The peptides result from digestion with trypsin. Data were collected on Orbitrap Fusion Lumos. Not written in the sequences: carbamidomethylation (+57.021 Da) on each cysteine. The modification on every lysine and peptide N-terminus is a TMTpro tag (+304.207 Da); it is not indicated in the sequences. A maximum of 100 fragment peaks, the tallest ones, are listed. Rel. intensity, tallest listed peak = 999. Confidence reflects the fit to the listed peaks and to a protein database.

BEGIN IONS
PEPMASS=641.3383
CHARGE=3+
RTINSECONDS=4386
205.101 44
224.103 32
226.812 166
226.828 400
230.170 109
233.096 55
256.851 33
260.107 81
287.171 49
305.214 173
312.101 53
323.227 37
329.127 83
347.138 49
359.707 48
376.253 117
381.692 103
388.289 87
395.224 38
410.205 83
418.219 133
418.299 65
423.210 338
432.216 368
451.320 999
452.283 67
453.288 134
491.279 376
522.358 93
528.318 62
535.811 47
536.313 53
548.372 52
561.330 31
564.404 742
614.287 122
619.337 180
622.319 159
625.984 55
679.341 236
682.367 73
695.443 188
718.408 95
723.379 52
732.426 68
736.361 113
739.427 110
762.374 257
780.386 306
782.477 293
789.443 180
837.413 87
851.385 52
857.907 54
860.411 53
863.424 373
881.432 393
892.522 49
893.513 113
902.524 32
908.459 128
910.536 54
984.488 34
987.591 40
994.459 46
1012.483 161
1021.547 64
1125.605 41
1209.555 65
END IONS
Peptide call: ADMGTTMQSMLK
Confidence: 0.99
Modifications: only the fixed ones; Elemental formula: C68[13C]14H142N16[15N]4O25S3; Monoisotopic mass: 1920.9968 Da; Error: -1.9 ppm; Bond coverage: 11 of 11; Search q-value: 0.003; From protein: Succinate--CoA ligase [ADP-forming] subunit alpha (sucD, Q6MGW0); Residues: 278-289; Species: Bdellovibrio bacteriovorus
Peak labels:
205.101: int. TM-CO
233.096: int. TM
260.107: int. MQ
305.214: tag ion
329.127: int. MQS-H2O
347.138: int. MQS
376.253: b1
451.320: y1
491.279: b2
564.404: y2
622.319: b3
679.341: b4
695.443: y3
762.374: b5-H2O
780.386: b5
782.477: y4
863.424: b6-H2O
881.432: b6
892.522: y5-H2O
893.513: y5-NH3
910.536: y5
984.488: a7
994.459: b7-H2O
1012.483: b7
1125.605: y7-NH3
1209.555: b9-H2O